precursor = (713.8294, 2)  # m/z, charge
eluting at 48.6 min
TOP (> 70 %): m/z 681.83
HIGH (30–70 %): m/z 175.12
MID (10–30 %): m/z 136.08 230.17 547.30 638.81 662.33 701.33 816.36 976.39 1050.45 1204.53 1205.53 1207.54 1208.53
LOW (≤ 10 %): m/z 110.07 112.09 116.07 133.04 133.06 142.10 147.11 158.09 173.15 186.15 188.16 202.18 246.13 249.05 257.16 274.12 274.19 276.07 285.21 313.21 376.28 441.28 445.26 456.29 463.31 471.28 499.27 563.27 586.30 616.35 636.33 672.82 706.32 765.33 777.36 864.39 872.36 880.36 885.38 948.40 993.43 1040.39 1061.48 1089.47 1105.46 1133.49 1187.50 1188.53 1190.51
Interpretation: (tmt)-M(ox)GESDDC(cam)IVR
Posterior probability: 99%
Lower-ranked matches: -
Error: +0.8 ppm | Backbone bonds with an ion: 9 of 9
Matched peaks: 681.83 (precursor-64^2), 175.12 (y1), 547.30 (y4), 816.36 (b6-64), 1050.45 (y9), 230.17 (tag ion), 662.33 (y5), 976.39 (b7-64), 701.33 (b5-64), 864.39 (y7), 133.04 (Imm-C(cam)), 1089.47 (b8-64), 257.16 (y2-17), 499.27 (b3-64), 158.09 (y1-17), 1188.53 (b9-64), 880.36 (b6), 1040.39 (b7), 993.43 (y8), 777.36 (y6), 586.30 (b4-64), 274.19 (y2), 112.09 (Imm-R-17), 563.27 (b3), 765.33 (b5)

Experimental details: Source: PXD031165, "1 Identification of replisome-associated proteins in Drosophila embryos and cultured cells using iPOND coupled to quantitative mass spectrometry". This sample is of Drosophila melanogaster origin. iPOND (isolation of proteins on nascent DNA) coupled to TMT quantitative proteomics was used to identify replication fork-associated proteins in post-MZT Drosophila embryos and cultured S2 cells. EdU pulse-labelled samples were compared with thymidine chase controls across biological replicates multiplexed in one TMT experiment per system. Recorded for this sample: extract: iPOND streptavidin pull-down of EdU-labelled nascent chromatin; multiplexed conditions: EdU pulse and thymidine chase replicates. The protein sample was treated with trypsin for digestion. Tandem mass spectra were obtained by HCD.